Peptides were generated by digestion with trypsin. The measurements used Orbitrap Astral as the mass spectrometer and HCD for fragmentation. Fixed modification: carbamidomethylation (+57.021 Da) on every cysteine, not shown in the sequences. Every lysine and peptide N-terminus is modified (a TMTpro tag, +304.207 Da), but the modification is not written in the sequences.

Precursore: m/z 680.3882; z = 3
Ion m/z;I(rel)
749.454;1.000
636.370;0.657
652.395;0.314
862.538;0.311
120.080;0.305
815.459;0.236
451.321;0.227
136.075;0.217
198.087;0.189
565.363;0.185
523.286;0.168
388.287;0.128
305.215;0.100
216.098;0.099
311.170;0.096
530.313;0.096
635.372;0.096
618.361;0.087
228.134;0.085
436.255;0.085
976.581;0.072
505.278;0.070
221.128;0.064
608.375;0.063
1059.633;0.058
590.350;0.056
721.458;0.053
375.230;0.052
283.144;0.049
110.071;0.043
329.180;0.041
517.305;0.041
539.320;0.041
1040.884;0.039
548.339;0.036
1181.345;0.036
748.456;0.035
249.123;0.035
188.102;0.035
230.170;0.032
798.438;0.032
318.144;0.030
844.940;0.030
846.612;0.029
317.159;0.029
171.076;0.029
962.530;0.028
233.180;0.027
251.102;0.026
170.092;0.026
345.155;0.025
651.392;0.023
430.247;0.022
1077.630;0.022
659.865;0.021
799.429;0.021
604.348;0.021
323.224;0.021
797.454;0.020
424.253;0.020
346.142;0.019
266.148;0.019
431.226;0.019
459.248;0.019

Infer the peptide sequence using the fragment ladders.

The 3+ precursor ion, m/z 680.3882, has neutral mass 2038.143 Da.

y ladder, starting at 19.018 for water plus a proton, read from the C-terminus:
y1 451.321: +432.303 = K(+304.21)
y2 565.363: +114.042 = N
y3 652.395: +87.032 = S
y4 815.459: +163.064 = Y
y5 962.530: +147.071 = F
How far from the last y ion to MH+? 1076.62 = an unresolved gap

b fragments, read from the N-terminus, starting with one proton (1.007):
b1 436.255: +435.248 = M with the terminal +304.21
b2 523.286: +87.031 = S
b3 636.370: +113.084 = L/I
b4 749.454: +113.084 = L/I
b5 862.538: +113.084 = L/I
b6 976.581: +114.043 = N
b7 1077.630: +101.049 = T

matched_peptide = MSLIINTFYSNK; calculated_mass = 2038.142 Da. The ladders do not distinguish L from I.

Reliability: secure
Assigned peaks:
b4 749.454
b3 636.370
y3 652.395
b5 862.538
F immonium 120.080
y4 815.459
y1 451.321
Y immonium 136.075
NT-H2O internal 198.087
y2 565.363
b2 523.286
cleaved tag 305.215
NT internal 216.098
INT-H2O internal 311.170
y3-NH3 635.372
b3-H2O 618.361
IN internal 228.134
b1 436.255
b6 976.581
b2-H2O 505.278
TF-CO internal 221.128
a3 608.375
a4 721.458
INT internal 329.180
y2-NH3 548.339
TF internal 249.123
NT-CO internal 188.102
y4-NH3 798.438
y5 962.530
YS internal 251.102
b7 1077.630
y4-H2O 797.454